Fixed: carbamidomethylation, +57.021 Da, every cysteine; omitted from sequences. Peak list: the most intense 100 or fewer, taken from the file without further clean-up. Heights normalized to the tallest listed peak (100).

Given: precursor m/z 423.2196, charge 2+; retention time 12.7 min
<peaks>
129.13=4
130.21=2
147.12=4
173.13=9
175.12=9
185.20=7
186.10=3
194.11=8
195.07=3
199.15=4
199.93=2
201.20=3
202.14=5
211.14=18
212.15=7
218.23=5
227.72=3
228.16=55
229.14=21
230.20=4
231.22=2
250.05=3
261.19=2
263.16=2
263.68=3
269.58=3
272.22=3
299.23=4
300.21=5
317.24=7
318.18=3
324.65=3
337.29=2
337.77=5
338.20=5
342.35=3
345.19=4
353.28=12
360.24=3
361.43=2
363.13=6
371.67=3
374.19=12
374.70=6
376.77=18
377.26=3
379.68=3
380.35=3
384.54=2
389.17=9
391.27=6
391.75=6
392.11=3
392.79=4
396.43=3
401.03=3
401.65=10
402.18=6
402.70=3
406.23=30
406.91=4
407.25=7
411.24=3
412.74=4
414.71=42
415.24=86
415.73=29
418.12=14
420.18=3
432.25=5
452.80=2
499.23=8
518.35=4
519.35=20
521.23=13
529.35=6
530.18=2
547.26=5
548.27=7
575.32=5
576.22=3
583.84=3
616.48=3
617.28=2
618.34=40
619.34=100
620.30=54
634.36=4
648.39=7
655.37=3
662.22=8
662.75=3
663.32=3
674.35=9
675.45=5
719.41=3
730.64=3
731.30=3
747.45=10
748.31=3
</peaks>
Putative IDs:
* VQADDVAK (0.99)
Modified residues: none
Calculated monoisotopic mass: 844.4290 Da
Bond coverage: 6 of 7
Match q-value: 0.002
From protein: AAA+ ATPase domain-containing protein (AB1Y20_018915, A0AB34JR43)
Protein positions: 75-82
Organism: Prymnesium parvum
Neutral mass: 844.425 Da
Residues whose order the peaks leave open: V1-Q2
Ions assigned: {"228.16": "b2", "618.34": "y6", "211.14": "b2-17", "317.24": "y3", "218.23": "y2", "547.26": "y5", "432.25": "y4", "147.12": "y1"}

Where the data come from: The biological source of the sample is Prymnesium parvum. Bottom-up label-free proteomics of the haptophyte alga Prymnesium parvum strain 12B1, aimed at finding tryptic peptides that confirm expression of the putative giant PKZILLA polyketide synthase proteins. One cell pellet was digested and injected three times as technical replicates. Sample conditions: strain: 12B1; material: lyophilized cell pellet; extract: tryptic peptides (urea/SDS lysate). Protein digestion was performed with trypsin. Acquisition: CID on Orbitrap Fusion. The fragment scans are low resolution (about ±0.5 m/z).